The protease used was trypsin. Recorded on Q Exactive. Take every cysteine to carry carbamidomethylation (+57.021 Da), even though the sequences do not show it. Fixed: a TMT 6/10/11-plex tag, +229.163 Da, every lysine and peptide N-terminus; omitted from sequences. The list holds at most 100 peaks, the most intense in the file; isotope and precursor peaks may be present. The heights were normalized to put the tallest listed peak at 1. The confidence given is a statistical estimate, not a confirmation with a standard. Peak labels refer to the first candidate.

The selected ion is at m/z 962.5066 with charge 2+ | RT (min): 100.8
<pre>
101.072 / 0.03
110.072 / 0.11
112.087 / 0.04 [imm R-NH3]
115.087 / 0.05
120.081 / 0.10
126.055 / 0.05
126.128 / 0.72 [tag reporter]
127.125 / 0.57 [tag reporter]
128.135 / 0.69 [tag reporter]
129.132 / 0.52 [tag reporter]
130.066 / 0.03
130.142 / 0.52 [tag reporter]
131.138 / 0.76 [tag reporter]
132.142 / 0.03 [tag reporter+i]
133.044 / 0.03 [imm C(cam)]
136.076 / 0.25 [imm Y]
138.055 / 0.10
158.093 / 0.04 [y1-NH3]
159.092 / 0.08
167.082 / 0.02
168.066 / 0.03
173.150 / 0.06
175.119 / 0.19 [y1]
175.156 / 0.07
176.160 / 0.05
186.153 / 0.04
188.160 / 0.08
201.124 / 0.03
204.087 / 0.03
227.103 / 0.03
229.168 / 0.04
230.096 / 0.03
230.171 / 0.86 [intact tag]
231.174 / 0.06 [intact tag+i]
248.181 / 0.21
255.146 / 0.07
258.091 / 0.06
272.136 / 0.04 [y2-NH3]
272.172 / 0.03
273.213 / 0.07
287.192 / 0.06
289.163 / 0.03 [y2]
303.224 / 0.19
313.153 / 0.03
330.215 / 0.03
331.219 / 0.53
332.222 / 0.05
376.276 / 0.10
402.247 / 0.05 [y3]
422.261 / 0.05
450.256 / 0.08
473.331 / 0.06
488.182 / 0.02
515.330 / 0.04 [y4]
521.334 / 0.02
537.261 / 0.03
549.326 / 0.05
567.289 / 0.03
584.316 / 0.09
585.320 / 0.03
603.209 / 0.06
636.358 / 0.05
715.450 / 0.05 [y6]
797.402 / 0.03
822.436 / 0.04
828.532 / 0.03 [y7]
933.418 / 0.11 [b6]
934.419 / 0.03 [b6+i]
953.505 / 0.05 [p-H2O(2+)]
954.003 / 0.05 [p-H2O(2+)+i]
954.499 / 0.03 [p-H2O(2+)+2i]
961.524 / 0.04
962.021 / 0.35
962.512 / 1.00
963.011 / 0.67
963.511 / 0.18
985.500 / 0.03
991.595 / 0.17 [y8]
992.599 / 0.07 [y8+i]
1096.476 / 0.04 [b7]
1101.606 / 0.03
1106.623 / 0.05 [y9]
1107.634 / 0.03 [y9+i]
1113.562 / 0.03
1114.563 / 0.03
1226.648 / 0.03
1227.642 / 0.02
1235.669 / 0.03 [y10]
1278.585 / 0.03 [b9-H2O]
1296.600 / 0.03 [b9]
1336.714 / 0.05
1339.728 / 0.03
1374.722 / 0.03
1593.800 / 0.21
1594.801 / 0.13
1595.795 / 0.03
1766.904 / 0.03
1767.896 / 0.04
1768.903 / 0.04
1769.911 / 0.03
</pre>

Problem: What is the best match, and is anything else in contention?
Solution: MPCAEDYLSLILNR
Assignment confidence: strong

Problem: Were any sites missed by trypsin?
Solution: There are none.